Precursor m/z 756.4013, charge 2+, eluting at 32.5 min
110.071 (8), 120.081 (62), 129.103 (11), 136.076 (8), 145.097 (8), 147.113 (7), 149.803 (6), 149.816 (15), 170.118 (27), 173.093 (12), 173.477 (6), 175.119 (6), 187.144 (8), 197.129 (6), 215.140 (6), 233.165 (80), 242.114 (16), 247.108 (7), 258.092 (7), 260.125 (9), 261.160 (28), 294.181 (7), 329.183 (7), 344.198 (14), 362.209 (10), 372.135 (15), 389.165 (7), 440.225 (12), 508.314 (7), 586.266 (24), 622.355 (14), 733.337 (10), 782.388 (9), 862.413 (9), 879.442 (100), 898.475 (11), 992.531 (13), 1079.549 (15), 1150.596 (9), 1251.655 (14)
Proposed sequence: FITASLPC[+57.0215]NK[+86.0368]FK
Confidence: probable, 90%
PTMs: carbamidomethylation on C8 and hydroxyisobutyrylation on K10
Chemical formula: C70H110N16O19S
Precursor mass error: +1.8 ppm
Bonds covered: 10 of 11
From protein: Receptor-type tyrosine-protein phosphatase S (Ptprs, B0V2N1)
Residues: 1656-1667
Species: Mus musculus
Observed mass: 1510.788 Da
Residues the ladder does not order: F1-I2
Peak identities: 120.081 (imm F); 129.103 (y1-18); 145.097 (int(TA-28)); 147.113 (y1); 173.093 (int(TA)); 187.144 (int(IT-28)); 197.129 (int(IT-18)); 215.140 (int(IT)); 233.165 (a2); 242.114 (int(TAS-18)); 258.092 (int(PC[+57.0215])); 260.125 (int(TAS)); 261.160 (b2); 294.181 (y2); 329.183 (int(NK[+86.0368])); 344.198 (b3-18); 362.209 (b3); 372.135 (int(PC[+57.0215]N)); 440.225 (y6^2); 508.314 (y3); 586.266 (int(PC[+57.0215]NK[+86.0368])); 622.355 (y4); 733.337 (int(PC[+57.0215]NK[+86.0368]F)); 782.388 (y5); 862.413 (y6-17); 879.442 (y6); 992.531 (y7); 1079.549 (y8); 1150.596 (y9); 1251.655 (y10)

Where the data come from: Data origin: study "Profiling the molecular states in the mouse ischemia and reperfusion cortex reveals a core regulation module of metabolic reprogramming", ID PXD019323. The sample was prepared from Mus musculus. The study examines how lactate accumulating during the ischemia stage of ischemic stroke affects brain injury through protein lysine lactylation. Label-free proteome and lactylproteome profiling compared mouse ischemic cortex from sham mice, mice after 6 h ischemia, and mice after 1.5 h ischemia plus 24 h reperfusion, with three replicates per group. The proteins were cleaved with trypsin. The spectra come from Q Exactive Plus, and fragmentation was by HCD.